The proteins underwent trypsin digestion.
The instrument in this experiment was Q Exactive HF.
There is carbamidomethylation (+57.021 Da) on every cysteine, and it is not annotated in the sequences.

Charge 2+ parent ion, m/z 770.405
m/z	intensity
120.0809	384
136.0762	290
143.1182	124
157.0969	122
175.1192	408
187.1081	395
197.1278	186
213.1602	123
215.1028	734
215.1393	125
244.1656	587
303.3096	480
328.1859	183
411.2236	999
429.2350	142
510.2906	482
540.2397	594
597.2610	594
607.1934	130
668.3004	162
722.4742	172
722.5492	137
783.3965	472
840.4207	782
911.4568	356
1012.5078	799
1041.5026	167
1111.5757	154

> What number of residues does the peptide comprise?
Its length is 16 residues.

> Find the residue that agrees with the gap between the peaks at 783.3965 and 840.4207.
The step is 57.0242; glycine (G) has residue mass 57.0215 and matches it.

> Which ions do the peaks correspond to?
244.17 y2
783.40 y8
840.42 y9
911.46 y10
1012.51 y11
1111.58 y12
215.10 b2
328.19 b3
429.24 b4
411.22 b4-18
510.29 b5-18
187.11 a2
157.10 internal-VG
197.13 internal-IT-18
213.16 internal-VI
215.14 internal-IT
540.24 internal-PGNVGD

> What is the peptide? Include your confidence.
DVITVTAGPGNVGDPK (prob. 0.99)

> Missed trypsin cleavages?
The peptide contains none.

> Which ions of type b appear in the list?
b2, b3 and b4.

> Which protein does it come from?
Dystroglycan (DAG1, A0A2B4SZD0), residues 193 to 208.